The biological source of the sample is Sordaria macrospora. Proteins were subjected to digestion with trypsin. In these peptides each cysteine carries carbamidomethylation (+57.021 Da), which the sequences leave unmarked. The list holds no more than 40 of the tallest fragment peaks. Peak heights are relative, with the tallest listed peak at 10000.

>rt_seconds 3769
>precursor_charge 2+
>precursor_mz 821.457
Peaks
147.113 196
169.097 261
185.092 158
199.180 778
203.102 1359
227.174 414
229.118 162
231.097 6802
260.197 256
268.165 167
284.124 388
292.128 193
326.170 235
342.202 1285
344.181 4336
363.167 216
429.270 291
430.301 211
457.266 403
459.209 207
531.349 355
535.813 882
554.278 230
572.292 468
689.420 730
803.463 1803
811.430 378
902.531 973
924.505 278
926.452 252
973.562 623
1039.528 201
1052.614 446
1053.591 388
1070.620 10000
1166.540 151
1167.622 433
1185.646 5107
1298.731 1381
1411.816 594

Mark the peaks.
147.113 [y1 +K], 260.197 [y2 +L], 430.301 [y4 +GI], 531.349 [y5 +T], 689.420 [y7 +GT], 803.463 [y8 +N], 902.531 [y9 +V], 973.562 [y10 +A], 1070.620 [y11 +P], 535.813 [y11^2+], 1185.646 [y12 +D], 1298.731 [y13 +I], 1411.816 [y14 +L], 231.097 [b2 +TE], 344.181 [b3 +L], 457.266 [b4 +I], 572.292 [b5 +D], 1052.614 [y11-H2O], 1053.591 [y11-NH3], 326.170 [b3-H2O], 554.278 [b5-H2O], 203.102 [a2], 429.270 [a4], 169.097 [internal PA], 199.180 [internal LI-CO], 227.174 [internal LI], 229.118 [internal ID], 268.165 [internal PAV], 284.124 [internal DPA], 342.202 [internal LID]

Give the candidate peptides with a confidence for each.
TELIDPAVNGTTGILK, 0.99

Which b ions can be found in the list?
b2, b3, b4 and b5.

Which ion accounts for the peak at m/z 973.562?
m/z 973.562 is labelled y10, which refers to the last 10 residues (AVNGTTGILK), charge 1+.

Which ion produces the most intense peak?
At m/z 1070.620: y11, corresponding to the last 11 residues (PAVNGTTGILK), charge 1+.

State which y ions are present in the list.
y1, y2, y4, y5, y7, y8, y9, y10, y11, y12, y13 and y14.